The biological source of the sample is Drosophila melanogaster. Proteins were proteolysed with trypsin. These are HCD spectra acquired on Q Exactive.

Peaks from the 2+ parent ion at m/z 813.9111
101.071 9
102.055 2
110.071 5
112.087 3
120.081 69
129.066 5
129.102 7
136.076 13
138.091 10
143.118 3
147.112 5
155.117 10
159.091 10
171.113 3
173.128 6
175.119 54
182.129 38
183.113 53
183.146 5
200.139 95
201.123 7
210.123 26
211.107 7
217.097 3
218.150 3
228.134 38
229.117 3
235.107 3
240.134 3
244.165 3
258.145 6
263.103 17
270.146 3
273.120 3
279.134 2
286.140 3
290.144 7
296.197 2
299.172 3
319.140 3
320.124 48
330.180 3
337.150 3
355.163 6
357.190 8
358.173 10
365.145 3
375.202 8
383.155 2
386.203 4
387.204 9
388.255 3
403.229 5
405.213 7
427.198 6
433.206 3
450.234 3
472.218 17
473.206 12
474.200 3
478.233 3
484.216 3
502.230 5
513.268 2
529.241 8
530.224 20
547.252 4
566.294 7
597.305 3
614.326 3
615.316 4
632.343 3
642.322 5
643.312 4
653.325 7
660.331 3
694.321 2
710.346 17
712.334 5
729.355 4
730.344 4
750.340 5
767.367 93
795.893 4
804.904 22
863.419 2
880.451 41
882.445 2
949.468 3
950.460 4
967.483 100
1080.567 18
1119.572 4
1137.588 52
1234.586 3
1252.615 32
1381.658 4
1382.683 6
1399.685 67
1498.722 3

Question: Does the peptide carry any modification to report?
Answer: No, none to report.

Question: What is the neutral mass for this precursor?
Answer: It comes to 1625.808 Da, via (m/z − 1.00728) × 2.

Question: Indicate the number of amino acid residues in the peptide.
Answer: 15 amino acid residues.

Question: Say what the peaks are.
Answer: y1 +R 175.119; y2 +D 290.144; y3 +L 403.229; y4 +Y 566.294; y5 +S 653.325; y6 +G 710.346; y7 +G 767.367; y8 +L 880.451; y9 +S 967.483; y10 +L 1080.567; y11 +G 1137.588; y12 +D 1252.615; y13 +F 1399.685; b2 +QV 228.134; b3 +F 375.202; b5 +DG 547.252; b6 +L 660.331; y2-NH3 273.120; y3-NH3 386.203; y7-NH3 750.340; y8-NH3 863.419; y9-H2O 949.468; y9-NH3 950.460; y11-H2O 1119.572; b2-H2O 210.123; b2-NH3 211.107; b3-H2O 357.190; b3-NH3 358.173; b4-H2O 472.218; b4-NH3 473.206; b5-H2O 529.241; b5-NH3 530.224; b6-H2O 642.322; b6-NH3 643.312; b7-H2O 729.355; b7-NH3 730.344; a1 101.071; a2 200.139; a6 632.343; p-H2O++ 804.904; int. GL-CO 143.118; int. GL 171.113; int. LS-CO 173.128; int. LS-H2O 183.113; int. LS 201.123; int. LD 229.117; int. FD-CO 235.107; int. GLS-H2O 240.134; int. GLS 258.145; int. FD 263.103; int. DGL 286.140; int. FDG 320.124; int. GGSY 365.145; int. FDGL 433.206; R-NH3 immonium 112.087; F immonium 120.081; Y immonium 136.076

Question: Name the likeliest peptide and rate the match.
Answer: QVFDGLSLGGSYLDR
ID confidence: 0.99